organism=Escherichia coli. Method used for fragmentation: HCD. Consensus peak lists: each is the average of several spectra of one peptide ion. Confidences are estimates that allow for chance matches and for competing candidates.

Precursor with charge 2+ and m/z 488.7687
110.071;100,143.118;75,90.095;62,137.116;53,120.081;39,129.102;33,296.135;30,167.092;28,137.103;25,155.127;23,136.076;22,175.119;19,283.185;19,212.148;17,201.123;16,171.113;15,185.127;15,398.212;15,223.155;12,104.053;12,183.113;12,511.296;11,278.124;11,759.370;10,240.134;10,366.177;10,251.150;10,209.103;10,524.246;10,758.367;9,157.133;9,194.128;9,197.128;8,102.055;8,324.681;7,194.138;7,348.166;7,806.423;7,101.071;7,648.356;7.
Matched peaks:
- 155.127: y1
- 212.148: y2
- 283.185: y3
- 398.212: y4
- 511.296: y5
- 648.356: y6
- 324.681: y6++
- 806.423: y8
- 171.113: b2
- 137.116: y1-H2O
- 194.138: y2-H2O
- 240.134: b3-H2O
- 143.118: a2
- 278.124: internal SAH-H2O
- 296.135: internal SAH
- 366.177: internal HID
- 110.071: immonium H
Candidate: GISAHIDAGK(+8)
P(correct): 99%
Calculated monoisotopic mass: 975.5229 Da
Bonds covered: 7 of 9
Protein: Elongation factor G (fusA, P0A6M8)
Protein positions: 14-23
Organism: Escherichia coli
Order taken from the database: G1-I2, S3-A4